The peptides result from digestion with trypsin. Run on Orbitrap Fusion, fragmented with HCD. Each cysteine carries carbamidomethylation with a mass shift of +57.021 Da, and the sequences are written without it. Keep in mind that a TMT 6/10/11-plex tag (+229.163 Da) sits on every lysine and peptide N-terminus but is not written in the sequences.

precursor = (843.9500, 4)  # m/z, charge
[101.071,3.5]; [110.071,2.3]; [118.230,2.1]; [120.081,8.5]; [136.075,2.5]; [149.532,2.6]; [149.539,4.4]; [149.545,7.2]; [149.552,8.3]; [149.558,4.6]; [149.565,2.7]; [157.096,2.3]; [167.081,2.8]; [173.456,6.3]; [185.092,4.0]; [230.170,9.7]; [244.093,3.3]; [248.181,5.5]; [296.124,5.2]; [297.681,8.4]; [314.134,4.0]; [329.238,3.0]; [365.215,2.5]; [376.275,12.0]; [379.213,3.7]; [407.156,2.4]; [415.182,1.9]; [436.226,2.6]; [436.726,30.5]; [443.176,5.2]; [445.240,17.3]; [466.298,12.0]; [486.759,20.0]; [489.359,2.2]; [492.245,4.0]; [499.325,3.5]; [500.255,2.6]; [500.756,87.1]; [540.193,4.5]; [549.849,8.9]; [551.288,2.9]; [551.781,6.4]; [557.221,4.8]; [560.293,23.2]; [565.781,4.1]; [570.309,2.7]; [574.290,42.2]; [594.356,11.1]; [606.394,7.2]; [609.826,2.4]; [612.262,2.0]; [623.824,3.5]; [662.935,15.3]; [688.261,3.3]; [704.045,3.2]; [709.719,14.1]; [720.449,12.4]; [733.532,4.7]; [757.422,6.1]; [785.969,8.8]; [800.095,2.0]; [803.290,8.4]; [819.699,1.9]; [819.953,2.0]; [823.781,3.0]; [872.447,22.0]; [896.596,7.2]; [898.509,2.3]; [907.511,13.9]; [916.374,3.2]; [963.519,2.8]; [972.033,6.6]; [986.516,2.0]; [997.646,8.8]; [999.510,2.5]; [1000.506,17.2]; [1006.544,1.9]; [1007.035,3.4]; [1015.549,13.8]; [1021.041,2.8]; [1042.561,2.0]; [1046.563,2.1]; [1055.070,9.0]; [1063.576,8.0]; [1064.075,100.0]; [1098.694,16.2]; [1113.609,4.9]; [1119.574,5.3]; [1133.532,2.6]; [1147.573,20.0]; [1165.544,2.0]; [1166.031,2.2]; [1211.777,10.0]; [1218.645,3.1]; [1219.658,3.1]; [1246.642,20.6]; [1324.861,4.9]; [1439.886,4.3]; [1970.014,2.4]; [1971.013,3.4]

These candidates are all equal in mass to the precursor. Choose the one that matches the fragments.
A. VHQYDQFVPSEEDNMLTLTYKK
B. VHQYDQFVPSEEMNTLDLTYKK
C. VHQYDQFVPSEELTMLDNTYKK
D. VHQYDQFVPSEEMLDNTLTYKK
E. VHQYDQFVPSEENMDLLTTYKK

Best fit: E

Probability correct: 99%
Fragment assignments:
immonium Q	101.071
immonium H	110.071
immonium F	120.081
immonium Y	136.075
internal PS-CO	157.096
internal PS-H2O	167.081
internal PS	185.092
cleaved tag	230.170
internal DQ	244.093
internal PSE-H2O	296.124
b3^2+	297.681
internal PSE	314.134
b1	329.238
y1	376.275
b4^2+	379.213
internal QYD	407.156
b5^2+	436.726
internal PSEE	443.176
b2	466.298
b6-NH3^2+	492.245
y4^2+	499.325
b6^2+	500.756
y5^2+	549.849
internal PSEEN	557.221
b7-NH3^2+	565.781
b7^2+	574.290
b3	594.356
y6^2+	606.394
b8^2+	623.824
y7^2+	662.935
internal PSEENM	688.261
y14^3+	709.719
y8^2+	720.449
y2	733.532
b4	757.422
y9^2+	785.969
b5	872.447
y3	896.596
y11-H2O^2+	898.509
y11^2+	907.511
y12-NH3^2+	963.519
y12^2+	972.033
y4	997.646
b6	1000.506
y13-H2O^2+	1006.544
y13-NH3^2+	1007.035
y13^2+	1015.549
y14-H2O^2+	1055.070
y14^2+	1064.075
y5	1098.694
y15^2+	1113.609
a7	1119.574
b7	1147.573
y6	1211.777
a8	1218.645
a8 M+1	1219.658
b8	1246.642
y7	1324.861
y8	1439.886